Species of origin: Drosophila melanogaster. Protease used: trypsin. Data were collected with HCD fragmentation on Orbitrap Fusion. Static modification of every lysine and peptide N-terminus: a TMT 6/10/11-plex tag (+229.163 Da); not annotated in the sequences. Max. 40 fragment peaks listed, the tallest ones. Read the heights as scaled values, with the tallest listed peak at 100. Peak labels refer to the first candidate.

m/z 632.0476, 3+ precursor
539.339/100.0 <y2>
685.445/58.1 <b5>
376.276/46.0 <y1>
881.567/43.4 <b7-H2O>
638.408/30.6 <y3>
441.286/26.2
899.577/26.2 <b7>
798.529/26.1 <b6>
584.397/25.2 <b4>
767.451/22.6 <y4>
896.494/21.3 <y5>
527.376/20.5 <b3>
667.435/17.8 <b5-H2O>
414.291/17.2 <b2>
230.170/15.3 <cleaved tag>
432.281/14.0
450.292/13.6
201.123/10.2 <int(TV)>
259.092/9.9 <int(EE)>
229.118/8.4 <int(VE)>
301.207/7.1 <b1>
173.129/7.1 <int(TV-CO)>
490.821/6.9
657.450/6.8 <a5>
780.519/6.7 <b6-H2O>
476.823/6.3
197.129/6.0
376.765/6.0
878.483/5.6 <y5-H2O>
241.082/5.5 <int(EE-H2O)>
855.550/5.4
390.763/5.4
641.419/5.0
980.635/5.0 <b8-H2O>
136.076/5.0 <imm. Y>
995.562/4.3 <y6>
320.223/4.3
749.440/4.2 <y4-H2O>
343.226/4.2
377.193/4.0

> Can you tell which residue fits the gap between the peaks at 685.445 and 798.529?
The spacing comes out at 113.084. That corresponds to leucine or isoleucine (L/I), residue mass 113.084.

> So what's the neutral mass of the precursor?
Neutral mass = 3 × (m/z − 1.00728) = 1893.121 Da.

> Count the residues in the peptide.
The peptide is 13 residues long.

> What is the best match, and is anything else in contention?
{"AILGTLTVEEVYK": "firm"}

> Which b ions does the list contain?
b1, b2, b3, b4, b5, b6 and b7.

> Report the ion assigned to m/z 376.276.
You are looking at y1 at m/z 376.276, which corresponds to the last residue (K), charge 1+.